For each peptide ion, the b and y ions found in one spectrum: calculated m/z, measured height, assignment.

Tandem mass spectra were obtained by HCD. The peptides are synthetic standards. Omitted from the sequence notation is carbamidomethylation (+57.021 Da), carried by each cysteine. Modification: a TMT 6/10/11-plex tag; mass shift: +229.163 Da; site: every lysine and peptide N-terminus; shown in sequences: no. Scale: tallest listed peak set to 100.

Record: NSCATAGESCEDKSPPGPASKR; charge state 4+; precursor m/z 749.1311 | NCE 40
175.12;77 y1
344.21;47 b1
394.25;13 y5^2
431.25;33 b2
471.29;40 y7^2
494.98;77 y10^3
519.82;83 y8^2
533.32;10 y11^3
563.33;20 y9^2
591.28;60 b3
619.41;10 y3
658.69;27 y14^3
662.31;73 b4
720.71;10 y16^3
741.96;40 y10^2
763.36;80 b5
787.50;20 y5
799.47;13 y11^2
834.40;53 b6
844.52;23 y6
864.00;10 y12^2
891.42;43 b7
934.93;17 b13^2
940.47;20 b21^3
944.01;17 y13^2
987.53;17 y14^2
1020.46;43 b8
1038.63;100 y8
1080.56;33 y16^2
1125.66;33 y9
1166.60;23 y18^2
1511.59;40 b12

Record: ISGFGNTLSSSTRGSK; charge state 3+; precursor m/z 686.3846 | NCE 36
338.72;2 y4^2
343.25;37 b1
376.28;19 y1
389.24;4 y5^2
430.29;13 b2
432.76;2 y6^2
463.31;7 y2
476.27;4 y7^2
487.31;10 b3
519.79;5 y8^2
520.33;31 y3
576.33;6 y9^2
626.86;4 y10^2
634.38;13 b4
683.88;4 y11^2
691.40;10 b5
712.39;14 y12^2
769.41;9 b13^2
785.92;9 y13^2
797.92;1 b14^2
805.44;19 b6
814.43;22 y14^2
841.44;3 b15^2
857.95;100 y15^2
864.51;3 y6
906.49;21 b7
1019.57;8 b8
1038.57;10 y8
1106.60;5 b9
1151.66;4 y9
1193.64;3 b10
1252.71;4 y10
1280.67;1 b11
1366.75;1 y11
1381.72;1 b12
1423.77;4 y12
1714.89;1 y15

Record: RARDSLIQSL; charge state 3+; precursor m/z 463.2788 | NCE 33
132.10;44 y1
219.13;55 y2
307.21;5 b3^2
347.19;3 y3
364.72;31 b4^2
386.27;1 b1
408.24;15 b5^2
464.78;66 b6^2
521.32;100 b7^2
585.35;96 b8^2
628.87;20 b9^2
928.55;1 b6
1041.64;1 b7

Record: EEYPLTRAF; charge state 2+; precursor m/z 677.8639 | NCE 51
166.09;12 y1
237.12;4 y2
359.21;40 b1
393.22;3 y3
488.26;100 b2
607.36;2 y5
651.32;53 b3
704.41;5 y6
748.37;7 b4
861.46;2 b5
867.47;3 y7

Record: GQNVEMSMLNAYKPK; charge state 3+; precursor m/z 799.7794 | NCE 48
287.19;27 b1
376.28;33 y1
415.25;37 b2
473.33;100 y2
529.29;82 b3
589.87;2 y6^2
628.36;46 b4
757.40;73 b5
830.59;4 y3
888.44;19 b6
975.48;25 b7
1106.52;7 b8
1219.60;3 b9
1333.64;3 b10

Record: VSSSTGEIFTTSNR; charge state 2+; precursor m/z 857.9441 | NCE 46
175.12;84 y1
289.16;14 y2
329.24;75 b1
376.19;16 y3
416.27;39 b2
477.24;14 y4
503.30;28 b3
578.29;10 y5
590.33;26 b4
691.38;23 b5
725.36;9 y6
748.40;46 b6
838.44;10 y7
877.45;100 b7
967.48;2 y8
990.53;12 b8
1024.51;3 y9
1137.60;1 b9
1212.59;2 y11
1299.62;2 y12
1386.65;3 y13

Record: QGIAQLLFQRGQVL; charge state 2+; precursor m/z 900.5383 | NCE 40
231.17;18 y2
358.23;84 b1
359.23;7 y3
415.25;60 b2
528.33;47 b3
572.35;13 y5
599.37;44 b4
700.41;13 y6
727.43;100 b5
785.46;14 b12^2
840.51;76 b6
847.48;15 y7
953.60;49 b7
960.56;27 y8
1073.65;14 y9
1100.67;11 b8
1201.71;12 y10
1272.74;28 y11
1385.83;9 y12
1442.85;34 y13